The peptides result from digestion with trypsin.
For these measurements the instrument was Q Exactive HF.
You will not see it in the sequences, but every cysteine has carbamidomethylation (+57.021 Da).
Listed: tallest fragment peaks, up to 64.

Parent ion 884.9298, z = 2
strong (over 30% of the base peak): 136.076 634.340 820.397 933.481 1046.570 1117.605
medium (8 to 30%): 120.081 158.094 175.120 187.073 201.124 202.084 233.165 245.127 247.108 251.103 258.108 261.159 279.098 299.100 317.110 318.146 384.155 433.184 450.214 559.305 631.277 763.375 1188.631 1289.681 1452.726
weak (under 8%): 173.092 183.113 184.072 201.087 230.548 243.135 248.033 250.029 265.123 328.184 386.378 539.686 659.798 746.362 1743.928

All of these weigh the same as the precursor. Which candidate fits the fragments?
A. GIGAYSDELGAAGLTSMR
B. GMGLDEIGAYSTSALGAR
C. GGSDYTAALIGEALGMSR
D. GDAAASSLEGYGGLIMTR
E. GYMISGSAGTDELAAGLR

Pick C, GGSDYTAALIGEALGMSR. How many b and y ions match? 1 for A, 1 for B, 14 for C, 2 for D and 1 for E.

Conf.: very strong
Annotated peaks:
y1 175.12
y4 450.21
y6 634.34
y7 763.38
y8 820.40
y9 933.48
y10 1046.57
y11 1117.61
y11 2+ 559.31
y12 1188.63
y13 1289.68
y14 1452.73
b3 202.08
b4 317.11
y1-NH3 158.09
y2-NH3 245.13
y4-NH3 433.18
y7-NH3 746.36
b3-H2O 184.07
b4-H2O 299.10
int(TA) 173.09
int(GE) 187.07
int(EA) 201.09
int(DY-CO) 251.10
int(GEA) 258.11
int(DY) 279.10
imm(Y) 136.08